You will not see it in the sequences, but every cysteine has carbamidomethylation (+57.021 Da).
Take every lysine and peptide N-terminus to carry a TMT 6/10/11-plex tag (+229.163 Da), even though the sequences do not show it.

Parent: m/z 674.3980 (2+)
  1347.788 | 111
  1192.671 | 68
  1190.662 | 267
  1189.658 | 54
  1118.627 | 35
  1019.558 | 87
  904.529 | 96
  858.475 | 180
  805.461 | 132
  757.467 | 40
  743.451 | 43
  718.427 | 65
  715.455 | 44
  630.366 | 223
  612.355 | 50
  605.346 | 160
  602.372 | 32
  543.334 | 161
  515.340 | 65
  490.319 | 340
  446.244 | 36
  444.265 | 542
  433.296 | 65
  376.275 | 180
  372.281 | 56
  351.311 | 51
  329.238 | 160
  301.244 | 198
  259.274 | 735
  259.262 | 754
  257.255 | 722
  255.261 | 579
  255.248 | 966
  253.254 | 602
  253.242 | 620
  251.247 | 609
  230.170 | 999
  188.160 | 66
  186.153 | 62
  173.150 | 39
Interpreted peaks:
y(1) 376.275
y(2) 433.296
y(3) 490.319
y(4) 605.346
y(5) 718.427
y(6) 805.461
y(7) 904.529
y(8) 1019.558
b(1) 329.238
b(2) 444.265
b(3) 543.334
b(4) 630.366
b(5) 743.451
b(6) 858.475
b(4)-18 612.355
a(1) 301.244
a(3) 515.340
a(4) 602.372
a(5) 715.455
precursor 1347.788
intact tag 230.170
Candidates:
- VDVSIDGGK	confident, 99%
Chemical formula: C53[13C]8H104N12[15N]2O19 | Taxon: Mytilus galloprovincialis | Precursor neutral mass: 1346.781 Da

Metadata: The sample originates from Mytilus galloprovincialis. Sample conditions: material: oocytes; multiplexed conditions: seawater control, DMSO 1.5 M, ethylene glycol 1.5 M, each cryoprotectant with flash freezing or monitored slow freezing; fraction: 3. Protein digestion was performed with trypsin. Measurements were performed with LTQ Orbitrap Elite as the instrument.